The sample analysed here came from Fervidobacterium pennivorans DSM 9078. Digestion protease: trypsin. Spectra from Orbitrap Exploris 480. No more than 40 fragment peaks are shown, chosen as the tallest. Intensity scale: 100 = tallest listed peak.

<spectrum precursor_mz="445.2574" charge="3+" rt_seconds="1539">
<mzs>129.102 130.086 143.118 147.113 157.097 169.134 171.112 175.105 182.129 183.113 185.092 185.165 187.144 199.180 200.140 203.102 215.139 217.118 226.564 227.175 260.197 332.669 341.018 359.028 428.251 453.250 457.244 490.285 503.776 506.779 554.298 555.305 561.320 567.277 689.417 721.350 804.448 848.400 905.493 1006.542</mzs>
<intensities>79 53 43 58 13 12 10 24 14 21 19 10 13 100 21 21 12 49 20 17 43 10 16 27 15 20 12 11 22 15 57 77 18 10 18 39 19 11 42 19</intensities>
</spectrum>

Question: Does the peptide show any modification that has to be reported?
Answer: The answer is no.

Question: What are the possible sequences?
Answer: IITTTDKATELK (99%)

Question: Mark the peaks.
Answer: 129.102 y1-H2O+, 130.086 y1-NH3+, 147.113 y1+, 185.092 internal TT-H2O, 187.144 internal IT-CO, 199.180 a2+, 200.140 internal KA, 203.102 internal TT, 215.139 internal IT, 227.175 b2+, 260.197 y2+, 453.250 y8++, 490.285 y4+, 503.776 y9++, 554.298 y10++, 561.320 y5+, 689.417 y6+, 804.448 y7+, 905.493 y8+, 1006.542 y9+

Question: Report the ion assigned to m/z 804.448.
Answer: The ion y7+ accounts for m/z 804.448: the last 7 residues (DKATELK), charge 1+.

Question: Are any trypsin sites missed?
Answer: Yes, 1: after K7.

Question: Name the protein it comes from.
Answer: DNA repair protein RecN (Ferpe_1128, H9UCI6), residues 158 to 169.

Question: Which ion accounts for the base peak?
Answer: That's a2+ at m/z 199.180, in other words the first 2 residues (II), charge 1+, minus CO.